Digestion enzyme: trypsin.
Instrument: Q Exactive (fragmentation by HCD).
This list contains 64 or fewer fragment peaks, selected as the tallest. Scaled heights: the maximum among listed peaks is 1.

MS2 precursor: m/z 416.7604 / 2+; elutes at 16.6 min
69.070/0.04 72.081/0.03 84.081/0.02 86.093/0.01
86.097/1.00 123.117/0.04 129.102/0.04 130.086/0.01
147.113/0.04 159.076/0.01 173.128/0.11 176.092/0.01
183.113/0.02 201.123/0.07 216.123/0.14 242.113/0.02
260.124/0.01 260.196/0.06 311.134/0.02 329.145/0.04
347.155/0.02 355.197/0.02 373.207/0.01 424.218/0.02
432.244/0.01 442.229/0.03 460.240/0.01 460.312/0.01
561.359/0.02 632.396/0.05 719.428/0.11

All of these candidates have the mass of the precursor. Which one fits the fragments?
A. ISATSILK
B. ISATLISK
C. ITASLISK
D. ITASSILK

ISATSILK, option A. Matched b and y ions per candidate: 9 for A, 7 for B, 4 for C and 6 for D.

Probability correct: 0.99
Assigned peaks:
ion	m/z
y1	147.113
y2	260.196
y4	460.312
y5	561.359
y6	632.396
y7	719.428
b2	201.123
b4	373.207
b5	460.240
y1-H2O	129.102
y1-NH3	130.086
b2-H2O	183.113
b4-H2O	355.197
b5-H2O	442.229
a2	173.128
a5	432.244
int SA	159.076
int SAT-H2O	242.113
int SAT	260.124
int SATS	347.155
K-NH3 immonium	84.081
L/I immonium	86.097